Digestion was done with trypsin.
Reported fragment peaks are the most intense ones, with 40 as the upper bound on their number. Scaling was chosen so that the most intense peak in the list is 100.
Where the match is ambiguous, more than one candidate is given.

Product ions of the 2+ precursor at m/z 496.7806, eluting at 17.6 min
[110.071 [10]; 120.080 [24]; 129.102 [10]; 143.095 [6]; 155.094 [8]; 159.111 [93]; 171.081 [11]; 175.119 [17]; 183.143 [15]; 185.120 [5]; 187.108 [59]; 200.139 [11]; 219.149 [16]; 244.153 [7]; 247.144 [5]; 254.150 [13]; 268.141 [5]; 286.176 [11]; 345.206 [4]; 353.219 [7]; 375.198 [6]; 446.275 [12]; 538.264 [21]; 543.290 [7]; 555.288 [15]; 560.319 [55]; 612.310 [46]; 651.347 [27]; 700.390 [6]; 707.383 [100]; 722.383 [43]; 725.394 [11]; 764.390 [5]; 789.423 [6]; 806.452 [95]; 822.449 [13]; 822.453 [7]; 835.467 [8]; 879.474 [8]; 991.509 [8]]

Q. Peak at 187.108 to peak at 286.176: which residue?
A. Gap of 99.068 observed, consistent with residue mass 99.068 for valine (V).

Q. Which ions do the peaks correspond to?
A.
| m/z | ion |
|---|---|
| 120.080 | imm. F |
| 159.111 | a2 |
| 175.119 | y1 |
| 187.108 | b2 |
| 219.149 | int(VF-CO) |
| 247.144 | int(VF) |
| 286.176 | b3 |
| 446.275 | y4 |
| 543.290 | y5-NH3 |
| 560.319 | y5 |
| 707.383 | y6 |
| 789.423 | y7-NH3 |
| 806.452 | y7 |

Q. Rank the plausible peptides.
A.
  SVVFNTVAR - firm, 99%

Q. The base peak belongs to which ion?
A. You are looking at y6 at m/z 707.383, which corresponds to the last 6 residues (FNTVAR), charge 1+.

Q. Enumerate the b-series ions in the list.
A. b2 and b3.

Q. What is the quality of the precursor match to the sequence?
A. Theoretical m/z = 496.7798, thus error = +1.6 ppm.

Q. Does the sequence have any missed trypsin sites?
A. Missed cleavages: none.